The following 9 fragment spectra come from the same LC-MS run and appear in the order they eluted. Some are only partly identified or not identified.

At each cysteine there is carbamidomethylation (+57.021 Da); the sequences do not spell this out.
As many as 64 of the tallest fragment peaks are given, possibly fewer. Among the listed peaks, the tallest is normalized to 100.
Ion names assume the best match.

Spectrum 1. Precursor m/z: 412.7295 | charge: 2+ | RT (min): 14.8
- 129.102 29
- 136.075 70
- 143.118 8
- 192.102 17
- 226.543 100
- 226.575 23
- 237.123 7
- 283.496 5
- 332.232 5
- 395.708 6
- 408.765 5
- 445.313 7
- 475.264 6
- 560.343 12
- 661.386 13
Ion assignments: y1-H2O 129.102, imm. Y 136.075, a2 237.123, y3 332.232, y4 445.313, y5 560.343, y6 661.386
Possible identities:
1. YTDLKGK (high, 95%)
Calculated mass: 823.4440 Da; Protein match: Nucleoside-binding protein (SAMN02745226_00224, A0A1M7RVM2); Protein positions: 175-181; Species: Fervidobacterium gondwanense; Neutral mass: 823.444 Da

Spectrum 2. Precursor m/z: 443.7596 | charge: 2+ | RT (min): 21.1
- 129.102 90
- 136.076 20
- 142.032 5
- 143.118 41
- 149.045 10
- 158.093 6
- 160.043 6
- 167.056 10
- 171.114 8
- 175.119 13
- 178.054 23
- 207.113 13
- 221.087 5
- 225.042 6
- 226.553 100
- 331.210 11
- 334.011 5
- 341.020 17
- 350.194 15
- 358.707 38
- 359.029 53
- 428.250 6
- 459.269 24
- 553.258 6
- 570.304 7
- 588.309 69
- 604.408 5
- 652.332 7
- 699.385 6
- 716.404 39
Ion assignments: a2 143.118, y1-NH3 158.093, b2 171.114, y1 175.119, y3 331.210, y6-NH3++ 350.194, y6++ 358.707, b4 428.250, y4 459.269, y5-H2O 570.304, y5 588.309, y6-NH3 699.385, y6 716.404
Possible identities:
1. GLKEQGVR (very high, 99%)
Calculated mass: 885.5032 Da; Protein match: Nucleoside-binding protein (SAMN02745226_00224, A0A1M7RVM2); Protein positions: 304-311; Species: Fervidobacterium gondwanense; Neutral mass: 885.505 Da

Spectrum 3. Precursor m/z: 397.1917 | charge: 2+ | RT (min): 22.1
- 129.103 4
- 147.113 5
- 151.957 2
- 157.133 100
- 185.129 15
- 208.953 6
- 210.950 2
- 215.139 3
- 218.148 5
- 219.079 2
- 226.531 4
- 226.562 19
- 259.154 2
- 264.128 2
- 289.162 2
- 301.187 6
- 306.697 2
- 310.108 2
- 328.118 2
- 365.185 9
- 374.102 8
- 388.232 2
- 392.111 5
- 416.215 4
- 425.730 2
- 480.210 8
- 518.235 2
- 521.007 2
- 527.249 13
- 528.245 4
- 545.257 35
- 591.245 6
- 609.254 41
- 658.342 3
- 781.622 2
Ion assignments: y1-H2O 129.103, y1 147.113, a2 157.133, b2 185.129, y2 218.148, internal M(+15.99)A 219.079, y3-CH4SO 301.187, y3 365.185, internal EDM(+15.99)-H2O 374.102, internal EDM(+15.99) 392.111, y4-CH4SO 416.215, y4 480.210, y5-CH4SO 545.257, y5-H2O 591.245, y5 609.254, y6-CH4SO 658.342
Possible identities:
1. AIEDM(+15.99)AK (very high, 99%)
Calculated mass: 792.3688 Da; Protein match: Carbohydrate ABC transporter substrate-binding protein, CUT1 family (SAMN02745226_00049, A0A1M7RR52); Protein positions: 400-406; Species: Fervidobacterium gondwanense; Neutral mass: 792.369 Da

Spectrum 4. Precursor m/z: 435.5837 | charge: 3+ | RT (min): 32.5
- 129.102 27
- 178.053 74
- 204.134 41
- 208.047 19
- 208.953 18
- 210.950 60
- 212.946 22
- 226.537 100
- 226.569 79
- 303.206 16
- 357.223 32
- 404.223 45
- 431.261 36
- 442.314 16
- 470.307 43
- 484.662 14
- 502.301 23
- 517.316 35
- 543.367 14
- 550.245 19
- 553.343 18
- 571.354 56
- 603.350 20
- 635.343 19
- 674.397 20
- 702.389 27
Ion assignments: y1-H2O 129.102, y2 204.134, y3 303.206, b3 357.223, y5 431.261, a4 442.314, b4 470.307, y6 502.301, b5-H2O 553.343, b5 571.354, y7 603.350, a6 674.397, b6 702.389
Possible identities:
1. RVTITMTAGAVGK (very high, 99%)
Calculated mass: 1303.7282 Da; Protein match: Carbohydrate ABC transporter substrate-binding protein, CUT1 family (SAMN02745226_00049, A0A1M7RR52); Protein positions: 20-32; Species: Fervidobacterium gondwanense; Neutral mass: 1303.729 Da

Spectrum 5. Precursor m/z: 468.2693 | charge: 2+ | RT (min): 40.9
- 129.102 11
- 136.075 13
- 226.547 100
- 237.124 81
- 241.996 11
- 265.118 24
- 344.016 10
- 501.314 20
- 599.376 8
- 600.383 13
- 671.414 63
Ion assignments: imm. Y 136.075, a2 237.124, b2 265.118, y4 501.314, y5 600.383, y6 671.414
Possible identities:
1. TYAVINVR (moderate, 80%)
2. YTAVVLNR (very low, 10%)
Neutral mass: 934.524 Da

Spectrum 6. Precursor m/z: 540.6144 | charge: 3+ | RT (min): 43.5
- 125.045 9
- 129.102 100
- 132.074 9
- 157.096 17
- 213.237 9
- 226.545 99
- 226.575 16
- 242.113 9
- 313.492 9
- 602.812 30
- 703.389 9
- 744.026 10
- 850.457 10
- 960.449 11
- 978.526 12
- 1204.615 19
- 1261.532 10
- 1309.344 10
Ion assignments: a2 129.102, b2 157.096, y10++ 602.812, y6 703.389, y7 850.457, y8 978.526, y10 1204.615
Possible identities:
1. GVGTTPEQFEEGLKK (high, 90%)
Calculated mass: 1618.8203 Da; Protein match: 4-hydroxy-tetrahydrodipicolinate reductase (SAMN02745226_00313, A0A1M7RXJ2); Protein positions: 175-189; Species: Fervidobacterium gondwanense; Neutral mass: 1618.821 Da

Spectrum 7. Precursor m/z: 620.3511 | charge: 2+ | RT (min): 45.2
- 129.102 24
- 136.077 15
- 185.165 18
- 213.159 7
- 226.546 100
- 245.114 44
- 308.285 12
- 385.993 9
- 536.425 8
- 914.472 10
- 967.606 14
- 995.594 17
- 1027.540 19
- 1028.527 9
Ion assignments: a2 185.165, b2 213.159, y2 245.114, y8 914.472, b9 995.594, y9 1027.540
Possible identities:
1. VLLVRPETSPE (high, 85%)
Calculated mass: 1238.6871 Da; Protein match: Pyruvate, phosphate dikinase (SAMN02745226_00613, A0A1M7S7Q3); Protein positions: 429-439; Species: Fervidobacterium gondwanense; Neutral mass: 1238.688 Da

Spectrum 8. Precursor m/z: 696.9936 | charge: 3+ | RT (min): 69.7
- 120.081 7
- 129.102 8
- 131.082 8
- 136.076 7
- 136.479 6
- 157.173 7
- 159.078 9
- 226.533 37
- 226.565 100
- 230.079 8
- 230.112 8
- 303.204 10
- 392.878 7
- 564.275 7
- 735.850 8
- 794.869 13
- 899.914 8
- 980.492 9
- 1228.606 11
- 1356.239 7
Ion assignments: imm. F 120.081, y1-H2O 129.102, a2 131.082, b2 159.078, y3 303.204, y10++ 564.275, y13-NH3++ 735.850, y14++ 794.869, y16-H2O++ 899.914, y9 980.492, y11 1228.606
Possible identities:
1. GTNDLTQMTFGFSRDDVGK (high, 90%)
Calculated mass: 2087.9582 Da; Protein match: Pyruvate, phosphate dikinase (SAMN02745226_00613, A0A1M7S7Q3); Protein positions: 772-790; Species: Fervidobacterium gondwanense; Neutral mass: 2087.959 Da

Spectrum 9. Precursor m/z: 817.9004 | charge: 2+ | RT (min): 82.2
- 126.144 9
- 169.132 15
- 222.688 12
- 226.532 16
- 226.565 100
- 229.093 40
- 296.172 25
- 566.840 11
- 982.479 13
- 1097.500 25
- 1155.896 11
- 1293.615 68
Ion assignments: b3 229.093, y8 982.479, y9 1097.500, y11 1293.615
Possible identities:
1. GNGIPVDFFNDVNAR (high, 90%)
Calculated mass: 1633.7849 Da; Protein match: Peptide/nickel transport system substrate-binding protein (SAMN02745226_00706, A0A1M7SBG3); Protein positions: 361-375; Species: Fervidobacterium gondwanense; Neutral mass: 1633.786 Da

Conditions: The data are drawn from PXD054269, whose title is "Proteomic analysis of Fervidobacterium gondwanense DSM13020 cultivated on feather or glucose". Derived from Fervidobacterium gondwanense DSM 13020. The study asks which enzymes thermophilic Fervidobacterium strains use to degrade feather keratin, comparing cells grown on chicken feather or glucose as sole carbon source. This dataset covers the non-keratinolytic strain F. gondwanense DSM 13020, used as a negative control, with both cellular proteome and exoproteome analysed by label-free shotgun proteomics. Proteins extracted by bead-beating, short SDS-PAGE migration, single band excised, cysteine alkylation, trypsin digestion; peptides analysed on Orbitrap Exploris 480 in data-dependent mode; spectral counting quantification. Sample conditions: strain: DSM 13020; genome: CP126501. Protein cleavage by trypsin. Measurements were performed with Orbitrap Exploris 480 as the instrument.